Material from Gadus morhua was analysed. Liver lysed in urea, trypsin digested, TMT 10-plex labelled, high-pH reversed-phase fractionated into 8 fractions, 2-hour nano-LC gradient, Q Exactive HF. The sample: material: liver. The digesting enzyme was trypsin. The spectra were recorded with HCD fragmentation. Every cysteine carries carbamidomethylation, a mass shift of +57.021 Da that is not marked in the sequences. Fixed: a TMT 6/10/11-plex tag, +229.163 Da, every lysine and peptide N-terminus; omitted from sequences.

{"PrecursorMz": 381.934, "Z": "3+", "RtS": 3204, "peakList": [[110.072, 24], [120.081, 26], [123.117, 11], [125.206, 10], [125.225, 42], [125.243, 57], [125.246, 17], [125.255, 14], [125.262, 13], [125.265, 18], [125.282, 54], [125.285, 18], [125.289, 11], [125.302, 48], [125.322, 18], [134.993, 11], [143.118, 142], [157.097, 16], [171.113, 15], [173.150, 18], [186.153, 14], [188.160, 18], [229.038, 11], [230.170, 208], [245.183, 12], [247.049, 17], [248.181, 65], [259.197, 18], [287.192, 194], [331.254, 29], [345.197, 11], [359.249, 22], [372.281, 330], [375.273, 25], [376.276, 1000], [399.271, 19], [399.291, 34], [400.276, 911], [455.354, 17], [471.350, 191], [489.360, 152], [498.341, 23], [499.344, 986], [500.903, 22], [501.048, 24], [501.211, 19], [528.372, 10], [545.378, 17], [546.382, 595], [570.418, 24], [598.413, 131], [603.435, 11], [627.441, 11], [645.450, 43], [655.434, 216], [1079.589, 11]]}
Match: GIVVGIK 0.70; GLVVGIK 0.30
I/L variants: identical fragment masses.
Precursor neutral mass: 1142.780 Da
Fragment annotation, assuming the first: 143.118 -> internal GI-CO, 157.097 -> internal VG, 171.113 -> internal GI, 230.170 -> cleaved tag, 245.183 -> y_2++, 259.197 -> a_1+, 287.192 -> b_1+, 359.249 -> y_1-NH3+, 372.281 -> a_2+, 376.276 -> y_1+, 400.276 -> b_2+, 471.350 -> a_3+, 489.360 -> y_2+, 499.344 -> b_3+, 528.372 -> y_3-H2O+, 546.382 -> y_3+, 570.418 -> a_4+, 598.413 -> b_4+, 627.441 -> y_4-H2O+, 645.450 -> y_4+, 655.434 -> b_5+